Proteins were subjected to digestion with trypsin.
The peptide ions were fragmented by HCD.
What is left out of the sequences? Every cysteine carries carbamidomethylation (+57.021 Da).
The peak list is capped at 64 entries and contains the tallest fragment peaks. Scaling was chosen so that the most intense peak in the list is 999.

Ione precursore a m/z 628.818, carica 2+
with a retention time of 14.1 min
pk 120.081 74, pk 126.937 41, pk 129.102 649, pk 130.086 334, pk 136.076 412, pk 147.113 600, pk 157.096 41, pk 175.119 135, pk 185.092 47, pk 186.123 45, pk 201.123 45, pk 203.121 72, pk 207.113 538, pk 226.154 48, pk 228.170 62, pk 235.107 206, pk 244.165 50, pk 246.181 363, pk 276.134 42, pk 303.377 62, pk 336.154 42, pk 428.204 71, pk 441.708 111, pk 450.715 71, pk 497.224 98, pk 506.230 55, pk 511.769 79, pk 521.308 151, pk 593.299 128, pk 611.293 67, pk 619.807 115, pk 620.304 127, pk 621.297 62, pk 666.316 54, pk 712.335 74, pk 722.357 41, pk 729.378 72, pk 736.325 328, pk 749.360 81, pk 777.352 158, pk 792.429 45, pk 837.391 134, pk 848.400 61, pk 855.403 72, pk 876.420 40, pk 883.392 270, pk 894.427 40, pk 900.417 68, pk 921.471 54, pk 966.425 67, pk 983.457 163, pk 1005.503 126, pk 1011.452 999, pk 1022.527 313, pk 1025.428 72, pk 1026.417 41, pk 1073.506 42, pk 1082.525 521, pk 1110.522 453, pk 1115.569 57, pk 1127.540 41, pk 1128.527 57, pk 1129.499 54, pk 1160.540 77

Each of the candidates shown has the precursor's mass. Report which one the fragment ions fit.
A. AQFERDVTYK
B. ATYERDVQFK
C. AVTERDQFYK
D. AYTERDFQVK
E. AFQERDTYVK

Answer: D
b and y ions matched in the spectrum: 3 for A, 9 for B, 3 for C, 16 for D and 7 for E.

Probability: 0.99
Annotation: Imm-F at 120.081; y1-H2O at 129.102; y1-NH3 at 130.086; Imm-Y at 136.076; y1 at 147.113; a2 at 207.113; y2-H2O at 228.170; b2 at 235.107; y2 at 246.181; FQ internal at 276.134; b3 at 336.154; b8-H2O++ at 497.224; b8++ at 506.230; y8++ at 511.769; y4 at 521.308; y9++ at 593.299; p-H2O++ at 619.807; p-NH3++ at 620.304; b5 at 621.297; b6 at 736.325; y6 at 792.429; a7 at 855.403; b7 at 883.392; y7 at 921.471; a8 at 983.457; y8-NH3 at 1005.503; b8 at 1011.452; y8 at 1022.527; a9 at 1082.525; b9 at 1110.522